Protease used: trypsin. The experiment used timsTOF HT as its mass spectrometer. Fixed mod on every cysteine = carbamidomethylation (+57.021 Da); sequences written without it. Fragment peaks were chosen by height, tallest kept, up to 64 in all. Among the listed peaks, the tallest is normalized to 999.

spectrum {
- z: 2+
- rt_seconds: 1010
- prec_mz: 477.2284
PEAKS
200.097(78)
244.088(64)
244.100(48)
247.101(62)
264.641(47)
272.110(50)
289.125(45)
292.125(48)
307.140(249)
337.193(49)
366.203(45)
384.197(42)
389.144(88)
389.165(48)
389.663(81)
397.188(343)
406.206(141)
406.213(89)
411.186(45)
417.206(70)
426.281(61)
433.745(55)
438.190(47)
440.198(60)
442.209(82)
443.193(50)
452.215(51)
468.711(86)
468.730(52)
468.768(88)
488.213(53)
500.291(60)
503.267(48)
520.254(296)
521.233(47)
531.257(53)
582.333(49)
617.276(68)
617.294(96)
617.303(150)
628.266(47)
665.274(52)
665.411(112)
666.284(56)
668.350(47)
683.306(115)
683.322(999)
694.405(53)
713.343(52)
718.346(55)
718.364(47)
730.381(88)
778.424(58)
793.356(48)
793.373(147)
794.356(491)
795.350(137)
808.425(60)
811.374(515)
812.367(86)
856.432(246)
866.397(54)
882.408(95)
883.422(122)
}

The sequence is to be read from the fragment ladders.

Precursor record: m/z 477.2284 | charge 2+ | neutral mass 952.442 Da.

y ions in order from the C-terminus, measured from water plus a proton (19.018):
y2 307.140: +288.122 = a gap that fits C(+57.02) + K (order open)
y3 406.213: +99.073 = V
y4 520.254: +114.041 = N
y5 683.322: +163.068 = Y
y6 811.374: +128.052 = Q
y7 882.408: +71.034 = A
From: last y ion; to: whole peptide (MH+); difference: 71.04 = A

Result: AAQYNV{288.122}, incomplete where a mass is shown.

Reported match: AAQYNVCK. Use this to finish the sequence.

The gap of 288.122 is C[Carbamidomethyl]K, calculated 288.126.
Its calculated mass is 952.444 Da, and the precursor gives 952.442.

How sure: high
Fragment assignments:
307.140,y2
406.213,y3
520.254,y4
683.322,y5
811.374,y6
882.408,y7
666.284,y5-NH3
794.356,y6-NH3
468.711,prec-NH3²⁺